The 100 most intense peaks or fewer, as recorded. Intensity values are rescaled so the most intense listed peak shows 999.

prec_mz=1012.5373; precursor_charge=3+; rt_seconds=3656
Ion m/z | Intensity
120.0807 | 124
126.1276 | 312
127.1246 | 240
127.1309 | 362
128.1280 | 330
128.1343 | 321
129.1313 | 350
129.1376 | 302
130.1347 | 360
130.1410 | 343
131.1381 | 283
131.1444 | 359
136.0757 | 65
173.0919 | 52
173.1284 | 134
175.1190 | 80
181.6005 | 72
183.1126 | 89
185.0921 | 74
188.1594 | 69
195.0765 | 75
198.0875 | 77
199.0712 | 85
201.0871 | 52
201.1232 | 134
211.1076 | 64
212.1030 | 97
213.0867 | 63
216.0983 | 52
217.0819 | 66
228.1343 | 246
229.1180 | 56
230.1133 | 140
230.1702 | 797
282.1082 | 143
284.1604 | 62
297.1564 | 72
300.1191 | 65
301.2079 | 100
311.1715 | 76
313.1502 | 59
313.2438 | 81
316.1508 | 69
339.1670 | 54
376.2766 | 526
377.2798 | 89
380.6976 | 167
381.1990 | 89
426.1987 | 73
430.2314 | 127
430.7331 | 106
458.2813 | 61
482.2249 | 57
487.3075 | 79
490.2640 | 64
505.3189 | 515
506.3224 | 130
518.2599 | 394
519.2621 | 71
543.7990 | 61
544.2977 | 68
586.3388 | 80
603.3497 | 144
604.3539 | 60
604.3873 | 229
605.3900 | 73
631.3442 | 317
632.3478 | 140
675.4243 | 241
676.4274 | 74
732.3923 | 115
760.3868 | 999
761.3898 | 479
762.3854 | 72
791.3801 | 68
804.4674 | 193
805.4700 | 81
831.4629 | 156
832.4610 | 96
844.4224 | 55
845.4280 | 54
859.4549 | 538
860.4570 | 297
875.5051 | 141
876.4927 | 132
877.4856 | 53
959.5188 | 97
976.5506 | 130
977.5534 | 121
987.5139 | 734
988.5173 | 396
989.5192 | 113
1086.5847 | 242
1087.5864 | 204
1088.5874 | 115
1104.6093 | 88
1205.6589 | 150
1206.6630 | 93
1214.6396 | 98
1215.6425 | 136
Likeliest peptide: (tmt)-AGC(cam)IEVQVQSLDTTVTQTAEAVEK(tmt)
Confidence: 99%
PTMs: a TMT 6/10/11-plex tag on the N-terminus, carbamidomethylation on C3 and a TMT 6/10/11-plex tag on K24
Formula: C123[13C]8H221N31[15N]2O46S
Calculated monoisotopic mass: 3034.5898 Da
Precursor error: +0.1 ppm
Backbone bonds with an ion: 17 of 23
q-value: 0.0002
From protein: A-kinase anchor protein 12 (Akap12, Q5QD51)
Location: 1361-1384
Organism: Rattus norvegicus
Fragment annotation:
- y1, 376.28
- y2, 505.32
- y3, 604.39
- y4, 675.42
- y5, 804.47
- y6, 875.51
- y7, 976.55
- y8, 1104.61
- y9, 1205.66
- b1, 301.21
- b3, 518.26
- b4, 631.34
- b5, 760.39
- b6, 859.45
- b7, 987.51
- b8, 1086.58
- b9, 1214.64
- y2-H2O, 487.31
- y7-NH3, 959.52
- y8-H2O++, 543.80
- y8-NH3++, 544.30
- a3, 490.26
- a4, 603.35
- a5, 732.39
- a6, 831.46
- TA internal, 173.09
- SL-CO internal, 173.13
- SL-H2O internal, 183.11
- QS-H2O internal, 198.09
- DT-H2O internal, 199.07
- AE internal, 201.09
- SL internal, 201.12
- EV-H2O internal, 211.11
- TQ-H2O internal, 212.10
- QS internal, 216.10
- DT internal, 217.08
- VQ internal, 228.13
- EV internal, 229.12
- TQ internal, 230.11
- SLD internal, 316.15
- TVTQ internal, 430.23
- cleaved tag, 230.17
- tag reporter, 126.13
- tag reporter, 127.12
- tag reporter, 127.13
- tag reporter, 128.13
- tag reporter, 128.13
- tag reporter, 129.13
- tag reporter, 129.14
- tag reporter, 130.13
- tag reporter, 130.14
- tag reporter, 131.14
- tag reporter, 131.14
- y1 13C, 377.28
- y2 13C, 506.32
- b3 13C, 519.26
- a4 13C, 604.35
- y3 13C, 605.39
- b4 13C, 632.35
- y4 13C, 676.43
- b5 13C, 761.39
- y5 13C, 805.47
- a6 13C, 832.46
- b6 13C, 860.46
- y7 13C, 977.55
- b7 13C, 988.52
- b7 13C2, 989.52
- b8 13C, 1087.59
- b8 13C2, 1088.59
- y9 13C, 1206.66
- b9 13C, 1215.64

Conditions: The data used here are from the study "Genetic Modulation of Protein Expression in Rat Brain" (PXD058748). Taxonomy: Rattus norvegicus. Proteolysis was carried out with trypsin. Recorded with HCD fragmentation (instrument: Orbitrap Fusion).